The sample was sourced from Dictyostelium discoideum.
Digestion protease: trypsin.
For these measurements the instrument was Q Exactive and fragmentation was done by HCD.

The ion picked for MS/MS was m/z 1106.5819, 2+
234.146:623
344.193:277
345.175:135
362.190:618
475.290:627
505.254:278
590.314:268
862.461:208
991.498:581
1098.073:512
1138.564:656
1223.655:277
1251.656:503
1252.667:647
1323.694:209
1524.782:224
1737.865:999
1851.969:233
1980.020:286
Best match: SFNRPFLEFIASNVDLQSK
Confidence: very likely, 90%
Formula: C101H154N26O30 | Mass error: +7.6 ppm | Share of listed intensity explained: 81% | Bond coverage: 8 of 18 | From protein: Leucine-rich repeat-containing protein (DDB_G0293920, Q54B43) | Position in protein: 293-311 | Organism: Dictyostelium discoideum | Observed mass: 2211.149 Da | Residues the ladder does not order: S1-R4, P5-L7, A11-V14, L16-Q17, S18-K19
Peak assignments:
234.146:623 = y2
344.193:277 = y3-18
345.175:135 = y3-17
362.190:618 = ?
475.290:627 = y4
505.254:278 = b4
590.314:268 = y5
862.461:208 = b7
991.498:581 = b8
1098.073:512 = precursor-17^2
1138.564:656 = b9
1223.655:277 = a10
1251.656:503 = b10
1252.667:647 = b10 isotope
1323.694:209 = ?
1524.782:224 = ?
1737.865:999 = b15
1851.969:233 = ?
1980.020:286 = ?